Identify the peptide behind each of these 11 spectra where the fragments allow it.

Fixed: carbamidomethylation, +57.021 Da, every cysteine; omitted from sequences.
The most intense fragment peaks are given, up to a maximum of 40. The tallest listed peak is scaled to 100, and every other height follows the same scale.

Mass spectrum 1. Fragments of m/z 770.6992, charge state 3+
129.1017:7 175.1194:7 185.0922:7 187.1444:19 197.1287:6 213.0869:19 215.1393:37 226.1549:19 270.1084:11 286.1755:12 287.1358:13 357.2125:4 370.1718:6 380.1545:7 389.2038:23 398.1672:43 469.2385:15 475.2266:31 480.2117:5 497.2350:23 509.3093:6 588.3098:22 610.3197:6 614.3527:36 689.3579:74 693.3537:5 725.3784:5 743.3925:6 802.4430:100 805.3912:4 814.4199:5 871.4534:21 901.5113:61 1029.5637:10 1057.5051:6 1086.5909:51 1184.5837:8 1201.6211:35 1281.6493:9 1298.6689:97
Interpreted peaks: 187.1444: a2 | 197.1287: b2-H2O | 215.1393: b2 | 286.1755: b3 | 357.2125: b4 | 389.2038: y4 | 509.3093: int. PKPSV | 614.3527: y6 | 725.3784: y7-H2O | 743.3925: y7 | 805.3912: b8-H2O | 814.4199: y8 | 871.4534: y9 | 1057.5051: y11
Peptide call: TLAAMTSFVESDGEGAEPKPSVS
Confidence: highly likely
PTMs: none; Monoisotopic mass: 2309.0733 Da; Mass error: +1.1 ppm; Bonds covered: 9 of 22; From protein: Protein disulfide-isomerase (LOC113501048, A0A7E5WAY7); Position in protein: 458-480; Peptide ends: one end was not made by the enzyme

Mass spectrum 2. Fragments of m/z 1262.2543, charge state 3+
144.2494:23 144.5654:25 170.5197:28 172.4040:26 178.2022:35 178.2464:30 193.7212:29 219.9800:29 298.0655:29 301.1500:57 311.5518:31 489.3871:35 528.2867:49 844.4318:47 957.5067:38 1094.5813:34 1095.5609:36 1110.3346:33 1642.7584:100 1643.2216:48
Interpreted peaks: 301.1500: b3 | 528.2867: y4 | 844.4318: y7 | 957.5067: y8 | 1094.5813: y9
Peptide call: TAQLSPDNSSSWSANEENTPNTSSALHINTTPQQR as its M+1 isotope
Confidence: about even

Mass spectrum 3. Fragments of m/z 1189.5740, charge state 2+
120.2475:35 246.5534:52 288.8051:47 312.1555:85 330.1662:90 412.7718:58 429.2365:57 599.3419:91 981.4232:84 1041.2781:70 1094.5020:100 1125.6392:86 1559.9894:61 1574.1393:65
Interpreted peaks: 312.1555: b3-H2O | 330.1662: b3 | 429.2365: b4 | 599.3419: b6 | 981.4232: y9 | 1094.5020: y10
Peptide call: DTLVVAVEQDNVIDSTESNSNK as its M+1 isotope
Confidence: about even

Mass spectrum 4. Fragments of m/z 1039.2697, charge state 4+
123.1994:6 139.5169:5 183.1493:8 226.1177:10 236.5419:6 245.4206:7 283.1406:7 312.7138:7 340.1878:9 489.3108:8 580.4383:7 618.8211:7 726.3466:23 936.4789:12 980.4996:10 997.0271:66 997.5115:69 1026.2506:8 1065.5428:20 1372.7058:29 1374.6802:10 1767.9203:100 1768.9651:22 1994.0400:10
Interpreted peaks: 183.1493: a2 | 283.1406: int. NAP | 340.1878: int. PIE | 726.3466: b7 | 936.4789: b9 | 997.0271: y18++ | 1065.5428: y9 | 1372.7058: y12 | 1767.9203: y16
Peptide call: LPTNDNAPITNTPIEANNGNVPQPANIGHISANFIQTER as its M+1 isotope
Confidence: about even
Alternative assignments: LPTNDNAPITNTPIEANN(deam)GNVPQPANIGHISANFIQTER (less likely)

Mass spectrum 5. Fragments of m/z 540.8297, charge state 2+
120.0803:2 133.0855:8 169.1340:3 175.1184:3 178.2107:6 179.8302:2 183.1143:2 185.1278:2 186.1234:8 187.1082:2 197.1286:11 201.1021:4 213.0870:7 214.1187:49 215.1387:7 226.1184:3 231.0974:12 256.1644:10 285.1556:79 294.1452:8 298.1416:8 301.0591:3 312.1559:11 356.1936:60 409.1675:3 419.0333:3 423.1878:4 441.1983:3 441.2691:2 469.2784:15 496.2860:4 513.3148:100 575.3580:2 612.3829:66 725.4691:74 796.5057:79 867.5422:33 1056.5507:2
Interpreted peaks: 169.1340: int. VP-CO | 175.1184: y1 | 185.1278: int. LA | 186.1234: a2 | 197.1286: int. VP | 214.1187: b2 | 226.1184: int. PQ | 256.1644: int. LAA | 285.1556: b3 | 356.1936: b4 | 469.2784: b5 | 496.2860: y4-NH3 | 513.3148: y4 | 612.3829: y5 | 725.4691: y6 | 796.5057: y7 | 867.5422: y8
Peptide call: (carb)-GLAALVPQLR
Confidence: highly likely
PTMs: carbamylation on the N-terminus; Monoisotopic mass: 1079.6451 Da; Mass error: -0.3 ppm; Bonds covered: 6 of 9

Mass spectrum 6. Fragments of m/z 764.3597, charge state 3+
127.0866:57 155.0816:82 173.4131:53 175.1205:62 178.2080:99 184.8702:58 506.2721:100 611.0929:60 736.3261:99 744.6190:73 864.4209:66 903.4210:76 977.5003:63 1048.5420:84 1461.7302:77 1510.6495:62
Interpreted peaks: 127.0866: a2 | 155.0816: b2 | 175.1205: y1 | 506.2721: y4 | 736.3261: y6 | 864.4209: y7 | 977.5003: y8 | 1048.5420: y9 | 1461.7302: y13
Peptide call: GPTNDESQGQEVALKDDSPFR as its M+1 isotope
Confidence: highly likely
PTMs: none; Monoisotopic mass: 2289.0509 Da; Bonds covered: 8 of 20; From protein: UPF0518 protein GF15501 isoform X1 (LOC113499151, A0A7E5W3T6); Position in protein: 785-805

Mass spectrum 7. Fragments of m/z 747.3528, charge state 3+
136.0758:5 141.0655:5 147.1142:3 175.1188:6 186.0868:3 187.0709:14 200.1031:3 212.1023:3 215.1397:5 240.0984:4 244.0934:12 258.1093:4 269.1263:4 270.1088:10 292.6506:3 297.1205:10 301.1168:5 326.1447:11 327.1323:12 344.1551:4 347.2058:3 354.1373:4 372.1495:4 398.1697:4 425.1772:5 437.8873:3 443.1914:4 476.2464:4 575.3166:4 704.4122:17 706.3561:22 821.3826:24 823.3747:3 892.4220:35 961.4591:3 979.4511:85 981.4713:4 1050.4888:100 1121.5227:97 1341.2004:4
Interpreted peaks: no ion series assigned
Peptide call: unassigned

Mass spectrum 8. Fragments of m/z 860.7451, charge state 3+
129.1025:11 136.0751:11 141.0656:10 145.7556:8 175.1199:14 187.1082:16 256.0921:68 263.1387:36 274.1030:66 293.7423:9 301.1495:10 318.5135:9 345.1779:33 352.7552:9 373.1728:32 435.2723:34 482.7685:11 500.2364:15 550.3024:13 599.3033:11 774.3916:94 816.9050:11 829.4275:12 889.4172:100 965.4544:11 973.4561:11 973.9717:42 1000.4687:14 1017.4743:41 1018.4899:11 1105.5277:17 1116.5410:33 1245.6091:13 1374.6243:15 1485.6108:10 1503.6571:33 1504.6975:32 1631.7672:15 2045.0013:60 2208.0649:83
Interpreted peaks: 136.0751: Imm-Y | 141.0656: b2-H2O | 175.1199: y1 | 187.1082: int. VS | 256.0921: b3-H2O | 263.1387: int. VY | 274.1030: b3 | 301.1495: int. VSN | 345.1779: a4 | 373.1728: b4 | 435.2723: y3 | 500.2364: y8-H2O++ | 550.3024: y4 | 774.3916: y6 | 889.4172: y7 | 973.4561: y16++ | 1017.4743: y8 | 1116.5410: y9 | 1374.6243: y11 | 1503.6571: y12 | 1631.7672: y13 | 2045.0013: y17 | 2208.0649: y18
Peptide call: GTDVYVSNLKEEEVQN(deam)SHDFIR
Confidence: almost certain
PTMs: deamidation on N16; Monoisotopic mass: 2579.2140 Da; Mass error: -0.2 ppm; Bonds covered: 14 of 21; From protein: Protein claret segregational-like (LOC113506225, A0A7E5WVL1); Position in protein: 461-482

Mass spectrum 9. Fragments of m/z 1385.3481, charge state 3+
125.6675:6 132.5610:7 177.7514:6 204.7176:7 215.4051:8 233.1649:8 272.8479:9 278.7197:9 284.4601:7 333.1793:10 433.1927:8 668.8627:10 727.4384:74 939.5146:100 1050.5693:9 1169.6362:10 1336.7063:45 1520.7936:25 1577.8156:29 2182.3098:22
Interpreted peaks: 233.1649: a2 | 333.1793: y3 | 668.8627: y13++ | 727.4384: y7 | 939.5146: y9 | 1336.7063: y13 | 1520.7936: y15 | 1577.8156: y16
Peptide call: FLEEQEASGAGVVRPVSPSPMMEFGPSPATQPDPLALGEK as its M+1 isotope
Confidence: about even

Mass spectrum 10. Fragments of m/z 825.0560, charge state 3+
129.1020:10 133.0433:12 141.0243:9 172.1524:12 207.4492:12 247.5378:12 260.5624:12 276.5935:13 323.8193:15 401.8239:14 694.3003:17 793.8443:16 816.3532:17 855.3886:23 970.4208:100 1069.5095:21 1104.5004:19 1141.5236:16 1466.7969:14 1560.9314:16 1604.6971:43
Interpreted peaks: 133.0433: Imm-C(cam) | 855.3886: y7 | 970.4208: y8 | 1069.5095: y9 | 1104.5004: b10
Peptide call: KPQDGLFTGCIDAVDTSNNTYR as its M+1 isotope
Confidence: about even

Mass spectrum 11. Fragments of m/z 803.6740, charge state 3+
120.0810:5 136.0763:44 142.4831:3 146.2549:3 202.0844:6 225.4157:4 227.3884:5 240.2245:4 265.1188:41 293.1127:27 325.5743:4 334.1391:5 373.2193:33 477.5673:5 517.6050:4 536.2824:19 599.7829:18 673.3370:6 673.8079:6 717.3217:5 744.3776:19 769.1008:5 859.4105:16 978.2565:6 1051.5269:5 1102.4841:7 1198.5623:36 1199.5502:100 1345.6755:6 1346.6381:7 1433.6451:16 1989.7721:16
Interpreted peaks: 120.0810: Imm-F | 136.0763: Imm-Y | 265.1188: a2 | 293.1127: b2 | 373.2193: y3 | 536.2824: y4 | 673.3370: y5 | 673.8079: y11++ | 717.3217: y12++ | 744.3776: y6 | 859.4105: y7 | 1102.4841: y9 | 1199.5502: y10 | 1346.6381: y11 | 1433.6451: y12
Peptide call: YESNAM(ox)TYSFPNEN(deam)AHYPTR
Confidence: highly likely
PTMs: oxidation on M6 and deamidation on N14; Monoisotopic mass: 2408.0015 Da; Mass error: -0.6 ppm; Bonds covered: 10 of 19

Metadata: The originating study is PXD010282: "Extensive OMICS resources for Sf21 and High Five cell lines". The study's record names Spodoptera frugiperda and Trichoplusia ni. Cleaved with trypsin. Fragment peaks have been charge-reduced to 1+ wherever their charge could be determined.